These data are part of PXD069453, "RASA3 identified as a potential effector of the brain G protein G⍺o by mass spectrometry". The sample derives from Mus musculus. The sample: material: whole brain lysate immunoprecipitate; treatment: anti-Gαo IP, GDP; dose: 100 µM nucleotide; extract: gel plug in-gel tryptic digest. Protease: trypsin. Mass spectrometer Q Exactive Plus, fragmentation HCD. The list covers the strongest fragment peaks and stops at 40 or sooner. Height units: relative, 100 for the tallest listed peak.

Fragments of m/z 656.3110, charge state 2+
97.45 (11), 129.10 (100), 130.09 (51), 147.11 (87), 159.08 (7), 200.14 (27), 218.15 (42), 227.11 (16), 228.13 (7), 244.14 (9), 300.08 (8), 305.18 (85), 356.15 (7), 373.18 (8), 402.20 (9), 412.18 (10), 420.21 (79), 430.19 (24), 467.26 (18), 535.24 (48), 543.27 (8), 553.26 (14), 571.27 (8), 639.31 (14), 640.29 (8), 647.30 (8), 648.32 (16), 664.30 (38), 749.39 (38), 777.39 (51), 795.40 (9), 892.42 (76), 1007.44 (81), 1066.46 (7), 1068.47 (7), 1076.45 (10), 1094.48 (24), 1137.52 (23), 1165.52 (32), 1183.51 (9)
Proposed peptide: SREYQLN[+0.9840]DSAK [very strong]
PTMs: deamidation on N7
Molecular formula: C54H86N16O22
Monoisotopic mass: 1310.6103 Da
Share of listed intensity explained: 84%
Source protein: Guanine nucleotide-binding protein G(o) subunit alpha (Gnao1, P18872)
Location: 144-154
Taxon: Mus musculus
Fragment ions:
mz,ion
129.10,y1-H2O+
147.11,y1+
305.18,y3+
1007.44,b8+
420.21,y4+
892.42,b7+
777.39,b6+
130.09,y1-NH3+
535.24,y5+
218.15,y2+
664.30,b5+
749.39,a6+
1165.52,b10+
200.14,y2-H2O+
1094.48,b9+
1137.52,a10+
648.32,y6+
227.11,b2-NH3+
244.14,b2+
402.20,y4-H2O+
373.18,b3+
159.08,internal SA
356.15,b3-NH3+